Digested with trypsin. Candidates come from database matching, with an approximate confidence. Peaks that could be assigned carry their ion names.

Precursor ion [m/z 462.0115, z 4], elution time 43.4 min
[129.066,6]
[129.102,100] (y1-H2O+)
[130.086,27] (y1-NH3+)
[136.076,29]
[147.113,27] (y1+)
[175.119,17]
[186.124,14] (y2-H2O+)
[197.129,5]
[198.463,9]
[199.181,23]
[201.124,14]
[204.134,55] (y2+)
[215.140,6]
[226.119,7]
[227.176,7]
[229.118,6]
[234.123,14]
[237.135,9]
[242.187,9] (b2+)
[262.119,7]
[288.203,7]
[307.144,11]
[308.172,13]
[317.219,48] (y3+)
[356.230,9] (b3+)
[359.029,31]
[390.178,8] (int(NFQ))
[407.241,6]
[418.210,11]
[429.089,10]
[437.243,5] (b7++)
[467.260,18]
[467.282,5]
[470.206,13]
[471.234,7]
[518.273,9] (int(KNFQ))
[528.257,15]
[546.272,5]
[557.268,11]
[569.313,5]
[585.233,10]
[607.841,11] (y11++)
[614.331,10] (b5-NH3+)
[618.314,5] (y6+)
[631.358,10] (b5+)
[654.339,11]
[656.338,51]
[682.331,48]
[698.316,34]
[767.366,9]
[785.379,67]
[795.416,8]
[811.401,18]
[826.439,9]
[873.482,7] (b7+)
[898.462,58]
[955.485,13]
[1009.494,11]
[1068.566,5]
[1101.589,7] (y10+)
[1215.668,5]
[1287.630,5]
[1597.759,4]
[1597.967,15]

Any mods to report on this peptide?
None to report.

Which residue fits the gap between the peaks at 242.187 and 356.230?
They sit 114.043 apart, and that matches asparagine (N) (residue mass 114.043).

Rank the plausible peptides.
IKNFQLEVVRGEDIGK [very high, 99%]